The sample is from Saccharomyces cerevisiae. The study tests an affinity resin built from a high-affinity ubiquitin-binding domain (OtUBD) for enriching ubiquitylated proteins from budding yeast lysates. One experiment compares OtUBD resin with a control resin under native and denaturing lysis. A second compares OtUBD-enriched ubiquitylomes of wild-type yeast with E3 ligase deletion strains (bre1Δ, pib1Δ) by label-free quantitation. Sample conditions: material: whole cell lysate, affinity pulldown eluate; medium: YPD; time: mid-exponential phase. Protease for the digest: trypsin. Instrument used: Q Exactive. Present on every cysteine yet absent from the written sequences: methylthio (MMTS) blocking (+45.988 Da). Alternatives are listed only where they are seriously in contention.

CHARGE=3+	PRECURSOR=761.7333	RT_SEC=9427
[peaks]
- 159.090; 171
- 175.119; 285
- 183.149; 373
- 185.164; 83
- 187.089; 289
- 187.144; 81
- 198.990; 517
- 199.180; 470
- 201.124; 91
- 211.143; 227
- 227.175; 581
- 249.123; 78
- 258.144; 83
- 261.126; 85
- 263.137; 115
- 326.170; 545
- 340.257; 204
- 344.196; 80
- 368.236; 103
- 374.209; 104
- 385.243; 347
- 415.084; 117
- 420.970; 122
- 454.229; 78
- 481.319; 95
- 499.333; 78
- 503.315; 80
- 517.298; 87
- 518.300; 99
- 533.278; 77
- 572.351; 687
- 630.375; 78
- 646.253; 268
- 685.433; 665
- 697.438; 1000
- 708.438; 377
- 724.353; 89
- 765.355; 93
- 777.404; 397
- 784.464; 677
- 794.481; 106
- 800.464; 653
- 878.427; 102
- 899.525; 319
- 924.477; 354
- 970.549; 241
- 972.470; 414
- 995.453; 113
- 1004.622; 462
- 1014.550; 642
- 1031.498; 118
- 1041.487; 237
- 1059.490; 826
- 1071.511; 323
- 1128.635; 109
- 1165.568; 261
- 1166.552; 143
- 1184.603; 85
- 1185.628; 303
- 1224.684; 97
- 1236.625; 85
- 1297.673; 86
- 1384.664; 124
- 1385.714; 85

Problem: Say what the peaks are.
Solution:
b9: 1059.490
y5: 572.351
y6: 685.433
y7: 800.464
y9: 1014.550
b2: 227.175
int EPV: 326.170
a2: 199.180
b8: 972.470
b6: 708.438
y8: 899.525
y1: 175.119
b9-H2O: 1041.487
b12: 1384.664
a9: 1031.498
y11: 1224.684

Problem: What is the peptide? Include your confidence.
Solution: LLREPVCDSPLDVDIGNIIR - near certain, 99%